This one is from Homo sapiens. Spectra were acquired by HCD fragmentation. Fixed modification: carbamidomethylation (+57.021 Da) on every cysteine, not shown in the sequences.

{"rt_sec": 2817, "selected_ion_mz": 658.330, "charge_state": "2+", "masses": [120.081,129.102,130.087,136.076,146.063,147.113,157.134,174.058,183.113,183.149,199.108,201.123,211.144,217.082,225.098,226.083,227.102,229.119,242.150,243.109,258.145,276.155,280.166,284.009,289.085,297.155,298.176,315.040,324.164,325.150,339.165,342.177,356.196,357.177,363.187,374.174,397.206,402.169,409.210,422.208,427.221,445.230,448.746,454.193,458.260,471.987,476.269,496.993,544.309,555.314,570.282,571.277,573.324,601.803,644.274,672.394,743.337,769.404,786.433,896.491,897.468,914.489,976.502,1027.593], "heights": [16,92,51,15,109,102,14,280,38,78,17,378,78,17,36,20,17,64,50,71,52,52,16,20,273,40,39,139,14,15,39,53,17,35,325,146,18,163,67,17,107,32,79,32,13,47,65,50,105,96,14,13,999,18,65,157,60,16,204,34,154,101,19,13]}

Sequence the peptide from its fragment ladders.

The uncharged mass of the precursor at m/z 658.330 (2+) is 1314.645 Da.

The y series goes from the C-terminus, and its starting value is water plus a proton (19.018):
y1 147.113: +128.095 = K
y2 276.155: +129.042 = E
y3 363.187: +87.032 = S
y4 476.269: +113.082 = L/I
y5 573.324: +97.055 = P
y6 672.394: +99.070 = V
y7 786.433: +114.039 = N
y8 914.489: +128.056 = Q
Last y ion to MH+: 401.16 = an unresolved gap

From a start of one proton (1.007), the b ions read from the N-terminal end:
b1 174.058: +173.051 = M with the terminal +42.01
b2 289.085: +115.027 = D
b3 402.169: +113.084 = L/I
b5 644.274: +242.105 = possibly N + Q (order not shown)
b6 743.337: +99.063 = V

We match the spectrum to (ac)-MDIQNVPLSEK, calculated mass 1314.649 Da. The steps do not tell L from I, so the letters chosen there are not shown by the ladders.

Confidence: firm, 99%
Marked peaks:
129.102 → y1-H2O
130.087 → y1-NH3
146.063 → a1
147.113 → y1
174.058 → b1
183.113 → internal LS-H2O
183.149 → internal PL-CO
201.123 → internal LS
211.144 → internal PL
217.082 → internal SE
229.119 → internal DI
242.150 → internal IQ
243.109 → internal QN
258.145 → y2-H2O
276.155 → y2
280.166 → internal PLS-H2O
289.085 → b2
298.176 → internal PLS
342.177 → internal QNV
357.177 → internal DIQ
363.187 → y3
374.174 → a3
402.169 → b3
427.221 → internal PLSE
448.746 → y8-H2O++
458.260 → y4-H2O
476.269 → y4
555.314 → y5-H2O
573.324 → y5
644.274 → b5
672.394 → y6
743.337 → b6
769.404 → y7-NH3
786.433 → y7
896.491 → y8-H2O
897.468 → y8-NH3
914.489 → y8